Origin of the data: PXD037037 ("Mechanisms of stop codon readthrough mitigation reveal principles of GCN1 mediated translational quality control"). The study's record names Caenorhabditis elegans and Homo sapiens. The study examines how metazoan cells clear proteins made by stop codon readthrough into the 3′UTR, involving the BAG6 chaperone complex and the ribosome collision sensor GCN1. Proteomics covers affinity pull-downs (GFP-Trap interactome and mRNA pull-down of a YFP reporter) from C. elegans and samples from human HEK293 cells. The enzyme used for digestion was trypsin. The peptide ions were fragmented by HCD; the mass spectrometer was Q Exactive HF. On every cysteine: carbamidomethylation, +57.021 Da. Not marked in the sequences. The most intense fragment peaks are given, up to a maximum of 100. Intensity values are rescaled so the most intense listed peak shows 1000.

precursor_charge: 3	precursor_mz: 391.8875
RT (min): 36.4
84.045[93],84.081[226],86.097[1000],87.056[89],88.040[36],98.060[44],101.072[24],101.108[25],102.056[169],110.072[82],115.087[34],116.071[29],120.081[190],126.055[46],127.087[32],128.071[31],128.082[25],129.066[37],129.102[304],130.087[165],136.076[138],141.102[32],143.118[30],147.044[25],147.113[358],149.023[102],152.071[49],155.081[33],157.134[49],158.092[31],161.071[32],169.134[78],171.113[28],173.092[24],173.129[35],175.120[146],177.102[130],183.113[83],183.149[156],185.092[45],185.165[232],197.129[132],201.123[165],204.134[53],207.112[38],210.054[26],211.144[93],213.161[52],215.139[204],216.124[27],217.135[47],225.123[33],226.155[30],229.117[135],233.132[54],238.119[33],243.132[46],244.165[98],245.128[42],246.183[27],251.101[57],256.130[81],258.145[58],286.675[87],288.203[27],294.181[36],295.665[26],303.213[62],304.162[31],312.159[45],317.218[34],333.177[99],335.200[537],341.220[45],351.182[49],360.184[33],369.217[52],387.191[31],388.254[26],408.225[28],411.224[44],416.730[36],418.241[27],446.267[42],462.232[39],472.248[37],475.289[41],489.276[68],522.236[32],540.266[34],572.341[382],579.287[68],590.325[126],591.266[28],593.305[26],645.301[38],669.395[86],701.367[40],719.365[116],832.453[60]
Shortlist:
1. IVEIETADRK - 0.99
Mods: none
Theoretical neutral mass: 1172.6401 Da
Explained intensity: 39%
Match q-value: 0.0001
From protein: Uncharacterized protein (CELE_D1014.13, A0A2X0RE13)
Taxon: Caenorhabditis elegans
Measured neutral mass: 1172.641 Da
Order not fixed by the main ion series: I1-V2
Peak identities: 84.045 is E-H2O immonium | 84.081 is K-NH3 immonium | 86.097 is L/I immonium | 88.040 is D immonium | 101.108 is K immonium | 102.056 is E immonium | 129.102 is y1-H2O | 130.087 is y1-NH3 | 147.113 is y1 | 185.165 is a2 | 213.161 is b2 | 295.665 is y5²⁺ | 303.213 is y2 | 351.182 is y6-H2O²⁺ | 360.184 is y6²⁺ | 416.730 is y7²⁺ | 418.241 is y3 | 472.248 is y4-NH3 | 489.276 is y4 | 590.325 is y5 | 701.367 is y6-H2O | 719.365 is y6 | 832.453 is y7